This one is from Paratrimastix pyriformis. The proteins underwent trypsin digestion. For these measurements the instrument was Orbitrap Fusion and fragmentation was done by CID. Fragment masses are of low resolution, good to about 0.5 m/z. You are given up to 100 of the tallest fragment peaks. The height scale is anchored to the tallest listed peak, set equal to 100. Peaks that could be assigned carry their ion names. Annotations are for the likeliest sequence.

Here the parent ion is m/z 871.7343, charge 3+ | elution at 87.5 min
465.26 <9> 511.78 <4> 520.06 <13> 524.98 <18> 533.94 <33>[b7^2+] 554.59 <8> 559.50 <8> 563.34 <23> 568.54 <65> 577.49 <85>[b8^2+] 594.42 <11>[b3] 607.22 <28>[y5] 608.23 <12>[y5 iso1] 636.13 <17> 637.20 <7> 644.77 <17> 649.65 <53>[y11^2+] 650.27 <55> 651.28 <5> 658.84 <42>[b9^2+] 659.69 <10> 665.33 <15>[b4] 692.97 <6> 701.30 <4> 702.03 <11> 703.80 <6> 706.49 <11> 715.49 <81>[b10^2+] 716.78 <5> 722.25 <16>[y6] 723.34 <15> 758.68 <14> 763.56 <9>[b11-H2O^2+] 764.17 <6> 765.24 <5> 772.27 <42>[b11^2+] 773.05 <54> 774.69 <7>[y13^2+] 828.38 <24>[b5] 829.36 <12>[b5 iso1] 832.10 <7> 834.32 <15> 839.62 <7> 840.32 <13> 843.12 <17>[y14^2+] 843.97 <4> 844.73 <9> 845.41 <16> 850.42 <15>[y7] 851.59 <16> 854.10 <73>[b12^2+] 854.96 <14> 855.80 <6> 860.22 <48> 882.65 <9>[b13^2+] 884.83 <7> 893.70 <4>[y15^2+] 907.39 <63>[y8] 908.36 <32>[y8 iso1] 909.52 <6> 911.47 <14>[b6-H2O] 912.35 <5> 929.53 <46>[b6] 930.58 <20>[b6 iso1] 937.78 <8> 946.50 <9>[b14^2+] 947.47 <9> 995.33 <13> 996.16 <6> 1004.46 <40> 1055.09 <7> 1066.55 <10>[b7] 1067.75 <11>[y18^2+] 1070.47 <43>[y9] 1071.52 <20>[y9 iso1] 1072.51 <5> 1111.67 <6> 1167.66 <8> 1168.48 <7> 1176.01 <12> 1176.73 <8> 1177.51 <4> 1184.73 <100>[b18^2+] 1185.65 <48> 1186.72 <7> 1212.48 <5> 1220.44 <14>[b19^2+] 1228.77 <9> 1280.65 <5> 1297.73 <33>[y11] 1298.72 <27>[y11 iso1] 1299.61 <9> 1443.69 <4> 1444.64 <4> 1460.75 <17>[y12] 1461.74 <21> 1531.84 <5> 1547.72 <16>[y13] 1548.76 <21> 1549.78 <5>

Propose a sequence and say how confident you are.
[+229.1629]-SYNAYTHSYLNYGQDTMEAR [0.99]

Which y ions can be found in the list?
y5, y6, y7, y8, y9, y11, y12, y13, y14, y15 and y18.

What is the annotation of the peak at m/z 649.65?
Assignment for m/z 649.65: y11^2+, i.e. the last 11 residues (LNYGQDTMEAR), charge 2+.

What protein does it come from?
Ectonucleoside triphosphate diphosphohydrolase 3 (PAPYR_10223, A0ABQ8U6D5), residues 206 to 225.